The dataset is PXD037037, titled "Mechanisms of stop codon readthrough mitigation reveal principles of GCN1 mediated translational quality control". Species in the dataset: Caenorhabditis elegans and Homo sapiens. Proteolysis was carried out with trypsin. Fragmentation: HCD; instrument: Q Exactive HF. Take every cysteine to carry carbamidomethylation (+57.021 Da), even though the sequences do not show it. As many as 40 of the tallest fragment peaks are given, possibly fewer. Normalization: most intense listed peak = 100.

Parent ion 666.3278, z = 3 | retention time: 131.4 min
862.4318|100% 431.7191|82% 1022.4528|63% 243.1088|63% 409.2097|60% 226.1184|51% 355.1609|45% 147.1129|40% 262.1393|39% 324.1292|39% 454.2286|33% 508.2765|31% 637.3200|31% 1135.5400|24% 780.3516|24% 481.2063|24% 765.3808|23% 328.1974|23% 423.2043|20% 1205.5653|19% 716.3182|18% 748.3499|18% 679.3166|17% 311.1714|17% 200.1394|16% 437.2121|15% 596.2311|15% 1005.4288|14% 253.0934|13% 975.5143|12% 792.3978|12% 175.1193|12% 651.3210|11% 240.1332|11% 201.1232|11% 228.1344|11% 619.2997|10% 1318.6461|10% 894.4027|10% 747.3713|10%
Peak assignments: y1 147.1129, internal NI-CO 200.1394, internal PQ 226.1184, internal NI 228.1344, b3 243.1088, internal DH 253.0934, y2 262.1393, internal ADH 324.1292, internal PQE 355.1609, y3 409.2097, y7-NH3²⁺ 423.2043, y7²⁺ 431.7191, internal IADH 437.2121, internal DLPQ 454.2286, internal DHID 481.2063, y4 508.2765, y5 637.3200, y11-NH3²⁺ 651.3210, b7 679.3166, y6-H2O 747.3713, y6-NH3 748.3499, y6 765.3808, b8 792.3978, y7 862.4318, y8 975.5143, b10-NH3 1005.4288, b10 1022.4528, b11 1135.5400, y10 1205.5653, y11 1318.6461
Match: AGNIADHIDDLPQEVFDK (0.99)
Intensity explained: 86%
Cleavages seen: 11 of 17
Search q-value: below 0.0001
Order taken from the database: A1-N3, I4-H7